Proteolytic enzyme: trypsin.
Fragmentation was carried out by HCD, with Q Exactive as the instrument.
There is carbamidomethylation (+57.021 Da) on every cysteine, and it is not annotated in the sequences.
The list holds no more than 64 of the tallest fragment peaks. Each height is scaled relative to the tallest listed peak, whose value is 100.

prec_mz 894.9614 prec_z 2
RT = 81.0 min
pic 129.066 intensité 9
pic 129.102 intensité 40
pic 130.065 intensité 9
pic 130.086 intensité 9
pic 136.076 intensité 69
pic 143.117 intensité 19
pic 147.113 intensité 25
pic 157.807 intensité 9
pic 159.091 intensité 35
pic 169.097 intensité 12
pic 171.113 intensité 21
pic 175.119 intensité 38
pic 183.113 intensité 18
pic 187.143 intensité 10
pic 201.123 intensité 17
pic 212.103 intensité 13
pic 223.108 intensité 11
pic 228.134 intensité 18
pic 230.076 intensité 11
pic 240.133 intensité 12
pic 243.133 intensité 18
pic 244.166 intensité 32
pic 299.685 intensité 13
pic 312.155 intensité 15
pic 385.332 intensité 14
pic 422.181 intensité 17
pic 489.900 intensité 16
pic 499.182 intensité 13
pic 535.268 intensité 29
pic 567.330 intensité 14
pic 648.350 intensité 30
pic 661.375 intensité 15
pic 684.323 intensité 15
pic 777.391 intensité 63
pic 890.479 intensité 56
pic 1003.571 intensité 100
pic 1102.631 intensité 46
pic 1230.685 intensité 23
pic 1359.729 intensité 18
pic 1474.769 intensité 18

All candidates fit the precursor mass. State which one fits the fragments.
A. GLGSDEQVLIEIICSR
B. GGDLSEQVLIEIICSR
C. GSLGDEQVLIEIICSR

Option A.

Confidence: confident, 99%
Fragment assignments: 143.12 [a2] | 171.11 [b2] | 175.12 [y1] | 228.13 [b3] | 243.13 [int IE] | 422.18 [y3] | 535.27 [y4] | 648.35 [y5] | 777.39 [y6] | 890.48 [y7] | 1003.57 [y8] | 1102.63 [y9] | 1230.69 [y10] | 1359.73 [y11] | 1474.77 [y12]